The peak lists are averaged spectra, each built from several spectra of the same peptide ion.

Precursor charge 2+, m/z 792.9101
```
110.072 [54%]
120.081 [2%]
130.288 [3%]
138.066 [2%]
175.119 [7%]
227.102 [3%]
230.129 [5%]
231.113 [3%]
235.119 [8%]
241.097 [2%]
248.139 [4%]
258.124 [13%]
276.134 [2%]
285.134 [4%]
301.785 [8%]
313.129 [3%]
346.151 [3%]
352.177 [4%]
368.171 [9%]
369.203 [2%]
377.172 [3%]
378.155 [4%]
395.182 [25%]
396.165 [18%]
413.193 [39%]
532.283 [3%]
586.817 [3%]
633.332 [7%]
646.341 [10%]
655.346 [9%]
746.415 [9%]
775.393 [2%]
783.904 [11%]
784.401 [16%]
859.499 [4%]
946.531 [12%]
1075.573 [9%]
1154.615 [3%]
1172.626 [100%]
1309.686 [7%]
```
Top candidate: QFHPESILTTQGAR (confidence 99%)
PTMs: none
Formula: C69H109N21O22
Monoisotopic mass: 1583.8056 Da
Share of listed intensity explained: 87%
Taxon: Escherichia coli
Stretches of unproven order: Q1-F2, T10-A13
Fragment matches: Imm-H at 110.072, Imm-F at 120.081, y1 at 175.119, int. PE at 227.102, int. HP at 235.119, a2 at 248.139, b2-18 at 258.124, b2 at 276.134, int. FH at 285.134, b3-18 at 395.182, b3-17 at 396.165, b3 at 413.193, y5 at 532.283, y11^2 at 586.817, y6 at 633.332, y12-18^2 at 646.341, y12^2 at 655.346, y7 at 746.415, precursor-18^2 at 783.904, precursor-17^2 at 784.401, y8 at 859.499, y9 at 946.531, y10 at 1075.573, y11 at 1172.626, y12 at 1309.686

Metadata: In terms of species, the sample is from Escherichia coli. Fragmentation was carried out by HCD.